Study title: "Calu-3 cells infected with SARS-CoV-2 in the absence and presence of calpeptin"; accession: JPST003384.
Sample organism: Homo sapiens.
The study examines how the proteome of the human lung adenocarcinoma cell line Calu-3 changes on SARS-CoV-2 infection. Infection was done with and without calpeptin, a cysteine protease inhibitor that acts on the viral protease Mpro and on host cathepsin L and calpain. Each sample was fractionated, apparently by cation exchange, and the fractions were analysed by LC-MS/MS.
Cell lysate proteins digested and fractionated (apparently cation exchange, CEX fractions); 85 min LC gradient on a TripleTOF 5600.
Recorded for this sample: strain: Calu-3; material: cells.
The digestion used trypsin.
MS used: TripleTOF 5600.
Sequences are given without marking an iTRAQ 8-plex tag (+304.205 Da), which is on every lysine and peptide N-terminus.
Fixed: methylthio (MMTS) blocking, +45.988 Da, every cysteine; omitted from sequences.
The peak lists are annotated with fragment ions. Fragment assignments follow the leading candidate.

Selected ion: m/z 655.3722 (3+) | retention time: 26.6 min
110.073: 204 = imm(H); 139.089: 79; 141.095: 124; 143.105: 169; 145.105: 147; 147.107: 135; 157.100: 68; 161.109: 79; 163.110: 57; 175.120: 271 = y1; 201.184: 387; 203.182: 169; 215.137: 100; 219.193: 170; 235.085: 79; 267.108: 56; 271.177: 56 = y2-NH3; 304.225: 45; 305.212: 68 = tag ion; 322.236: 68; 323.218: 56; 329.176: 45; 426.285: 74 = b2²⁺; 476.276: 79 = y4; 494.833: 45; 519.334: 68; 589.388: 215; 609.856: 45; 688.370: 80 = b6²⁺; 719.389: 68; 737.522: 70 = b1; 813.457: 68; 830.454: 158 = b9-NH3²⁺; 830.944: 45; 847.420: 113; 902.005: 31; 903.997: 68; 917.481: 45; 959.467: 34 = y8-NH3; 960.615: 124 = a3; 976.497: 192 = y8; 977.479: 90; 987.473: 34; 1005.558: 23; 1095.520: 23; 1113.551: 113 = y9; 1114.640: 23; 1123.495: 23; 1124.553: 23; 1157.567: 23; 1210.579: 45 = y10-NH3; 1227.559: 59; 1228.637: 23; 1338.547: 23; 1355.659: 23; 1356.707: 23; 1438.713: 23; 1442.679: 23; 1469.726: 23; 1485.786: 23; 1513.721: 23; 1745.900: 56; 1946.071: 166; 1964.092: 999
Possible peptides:
  KNHEEEISTLR (prob. 99%)
Modifications: only the fixed ones
Formula: C70[13C]14H142N24[15N]2O27
Source protein: Keratin, type I cytoskeletal 19 (KRT19, P08727)
Protein positions: 216-226
Taxon: Homo sapiens
Neutral mass: 1963.095 Da
Stretches of unproven order: S8-L10